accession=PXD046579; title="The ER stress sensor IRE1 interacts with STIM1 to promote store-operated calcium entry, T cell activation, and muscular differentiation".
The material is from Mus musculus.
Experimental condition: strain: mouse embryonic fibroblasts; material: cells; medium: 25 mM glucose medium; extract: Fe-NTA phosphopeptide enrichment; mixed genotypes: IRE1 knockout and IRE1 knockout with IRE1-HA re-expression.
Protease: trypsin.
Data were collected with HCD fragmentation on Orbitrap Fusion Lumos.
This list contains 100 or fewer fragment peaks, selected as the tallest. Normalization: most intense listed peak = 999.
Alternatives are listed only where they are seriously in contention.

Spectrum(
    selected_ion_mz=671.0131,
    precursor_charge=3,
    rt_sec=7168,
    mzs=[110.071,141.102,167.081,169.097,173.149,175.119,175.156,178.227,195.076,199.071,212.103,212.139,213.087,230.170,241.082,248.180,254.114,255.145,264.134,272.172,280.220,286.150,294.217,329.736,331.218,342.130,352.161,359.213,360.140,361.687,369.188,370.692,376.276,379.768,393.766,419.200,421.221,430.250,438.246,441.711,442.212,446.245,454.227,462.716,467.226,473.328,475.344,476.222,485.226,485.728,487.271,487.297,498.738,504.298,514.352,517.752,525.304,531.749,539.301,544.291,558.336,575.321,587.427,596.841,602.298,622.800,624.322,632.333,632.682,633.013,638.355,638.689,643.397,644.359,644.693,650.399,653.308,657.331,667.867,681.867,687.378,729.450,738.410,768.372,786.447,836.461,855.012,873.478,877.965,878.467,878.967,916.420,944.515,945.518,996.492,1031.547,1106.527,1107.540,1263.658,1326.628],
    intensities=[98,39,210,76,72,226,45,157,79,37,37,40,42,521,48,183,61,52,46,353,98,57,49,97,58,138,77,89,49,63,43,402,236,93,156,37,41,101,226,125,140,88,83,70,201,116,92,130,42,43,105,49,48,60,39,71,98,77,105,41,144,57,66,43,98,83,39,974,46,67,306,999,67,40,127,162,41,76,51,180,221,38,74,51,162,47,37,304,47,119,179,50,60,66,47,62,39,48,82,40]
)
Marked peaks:
| m/z | ion |
|---|---|
| 632.333 | b7++ |
| 230.170 | intact tag |
| 272.172 | y2+ |
| 638.355 | parent-H3PO4+++ |
| 175.119 | y1+ |
| 438.246 | y4-H3PO4+ |
| 681.867 | b8++ |
| 650.399 | y6-H3PO4+ |
| 393.766 | b3++ |
| 539.301 | b5++ |
| 329.736 | b2++ |
| 1263.658 | b7+ |
| 738.410 | b9++ |
| 587.427 | b1+ |
| 255.145 | y2-NH3+ |
| 916.420 | y8-H2O+ |
| 294.217 | b1++ |
| 996.492 | y9-H3PO4+ |
| 836.461 | y8-H3PO4+ |
| 1326.628 | y12-H3PO4+ |
ID: [TMT6plex]-K[TMT6plex]AQMC[Carbamidomethyl]ADVLPS[Phospho]PR
Assignment confidence: 99%
Modifications: a TMT 6/10/11-plex tag on the N-terminus, a TMT 6/10/11-plex tag on K1, carbamidomethylation on C5 and phosphorylation on S11
Calculated monoisotopic mass: 2010.0197 Da
Mass error: -1.1 ppm
Source protein: DNA topoisomerase 2-alpha (Top2a, Q01320)
Residues: 1201-1213
Species: Mus musculus
Residues whose order the peaks leave open: M4-C5, A6-D7, P10-S11